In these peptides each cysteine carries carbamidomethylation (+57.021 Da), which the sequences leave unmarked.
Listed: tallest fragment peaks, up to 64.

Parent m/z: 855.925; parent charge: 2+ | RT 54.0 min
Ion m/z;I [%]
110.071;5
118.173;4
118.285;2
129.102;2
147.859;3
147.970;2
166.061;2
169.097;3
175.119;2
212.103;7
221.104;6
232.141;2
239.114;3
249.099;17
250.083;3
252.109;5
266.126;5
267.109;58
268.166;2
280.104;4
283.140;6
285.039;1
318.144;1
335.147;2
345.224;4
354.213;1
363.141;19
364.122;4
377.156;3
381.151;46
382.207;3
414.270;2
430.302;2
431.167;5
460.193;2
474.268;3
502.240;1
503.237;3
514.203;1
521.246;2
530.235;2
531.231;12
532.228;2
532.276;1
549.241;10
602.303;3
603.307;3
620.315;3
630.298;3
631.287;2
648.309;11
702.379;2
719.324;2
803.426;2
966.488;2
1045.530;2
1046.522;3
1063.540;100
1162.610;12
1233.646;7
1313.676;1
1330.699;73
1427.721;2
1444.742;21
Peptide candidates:
1) EHNPAVPYTVEEIGR: 0.99
Elemental formula: C75H115N21O25
Matched intensity: 88%
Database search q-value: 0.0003
Order taken from the database: E1-H2
Fragment assignments:
| m/z | ion |
|---|---|
| 110.071 | imm(H) |
| 169.097 | int. PA |
| 175.119 | y1 |
| 212.103 | int. NP |
| 232.141 | y2 |
| 239.114 | a2 |
| 249.099 | b2-H2O |
| 252.109 | int. HN |
| 267.109 | b2 |
| 268.166 | int. PAV |
| 283.140 | int. NPA |
| 345.224 | y3 |
| 363.141 | b3-H2O |
| 364.122 | b3-NH3 |
| 381.151 | b3 |
| 382.207 | int. NPAV |
| 460.193 | b4-H2O |
| 474.268 | y4 |
| 521.246 | a5 |
| 531.231 | b5-H2O |
| 532.276 | y9++ |
| 549.241 | b5 |
| 603.307 | y5 |
| 620.315 | a6 |
| 630.298 | b6-H2O |
| 631.287 | b6-NH3 |
| 648.309 | b6 |
| 702.379 | y6 |
| 719.324 | int. PYTVEE |
| 803.426 | y7 |
| 966.488 | y8 |
| 1045.530 | y9-H2O |
| 1046.522 | y9-NH3 |
| 1063.540 | y9 |
| 1162.610 | y10 |
| 1233.646 | y11 |
| 1313.676 | y12-NH3 |
| 1330.699 | y12 |
| 1427.721 | y13-NH3 |
| 1444.742 | y13 |

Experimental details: The proteins underwent trypsin digestion. Mass spectrometer Orbitrap Exploris 480, fragmentation HCD.